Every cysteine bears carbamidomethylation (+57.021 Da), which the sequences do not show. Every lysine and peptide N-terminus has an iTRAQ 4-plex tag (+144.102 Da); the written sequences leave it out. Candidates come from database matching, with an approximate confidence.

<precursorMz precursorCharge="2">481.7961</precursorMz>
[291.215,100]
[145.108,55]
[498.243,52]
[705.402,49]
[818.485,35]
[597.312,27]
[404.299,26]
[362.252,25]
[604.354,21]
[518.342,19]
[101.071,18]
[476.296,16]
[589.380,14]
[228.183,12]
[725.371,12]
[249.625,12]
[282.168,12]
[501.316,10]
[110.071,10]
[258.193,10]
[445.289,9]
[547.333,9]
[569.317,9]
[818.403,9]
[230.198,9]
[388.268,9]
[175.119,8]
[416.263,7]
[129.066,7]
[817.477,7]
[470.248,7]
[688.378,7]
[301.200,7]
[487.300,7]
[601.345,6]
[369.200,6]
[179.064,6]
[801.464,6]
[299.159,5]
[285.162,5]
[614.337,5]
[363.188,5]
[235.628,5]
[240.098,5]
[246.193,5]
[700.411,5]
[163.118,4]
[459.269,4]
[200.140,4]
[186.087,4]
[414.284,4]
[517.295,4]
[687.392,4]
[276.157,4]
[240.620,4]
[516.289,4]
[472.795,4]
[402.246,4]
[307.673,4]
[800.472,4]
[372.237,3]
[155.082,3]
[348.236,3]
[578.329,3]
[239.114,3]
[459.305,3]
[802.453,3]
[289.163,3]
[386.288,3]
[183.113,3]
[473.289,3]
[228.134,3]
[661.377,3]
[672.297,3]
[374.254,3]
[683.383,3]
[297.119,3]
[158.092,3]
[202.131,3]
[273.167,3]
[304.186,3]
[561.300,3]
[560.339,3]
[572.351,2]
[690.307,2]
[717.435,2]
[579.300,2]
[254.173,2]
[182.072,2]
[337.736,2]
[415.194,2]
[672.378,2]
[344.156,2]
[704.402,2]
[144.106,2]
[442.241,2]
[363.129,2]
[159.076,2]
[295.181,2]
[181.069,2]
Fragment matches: y1 = 291.22 | y2 = 362.25 | y3 = 476.30 | y4 = 547.33 | y5 = 604.35 | y6 = 705.40 | b1 = 258.19 | b3 = 416.26 | b4 = 487.30 | b5 = 601.35 | b6 = 672.38 | y3-NH3 = 459.27 | y6-H2O = 687.39 | y6-NH3 = 688.38 | a1 = 230.20 | a3 = 388.27 | a4 = 459.31 | p-H2O²⁺ = 472.80 | p-NH3²⁺ = 473.29 | internal-TGAN = 344.16 | whole tag = 145.11
Top hit: ITGANAK, confident
Theoretical neutral mass: 961.5800 Da; Bonds covered: 6 of 6; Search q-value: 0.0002; Measured neutral mass: 961.578 Da; Residues whose order the peaks leave open: none

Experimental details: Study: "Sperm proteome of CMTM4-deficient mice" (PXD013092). The sample material stems from Mus musculus. Conditions of this sample: material: sperm; itraq mix: Cmtm4 knockout and wild type. The peptides come from proteins digested with trypsin. Measured on Q Exactive.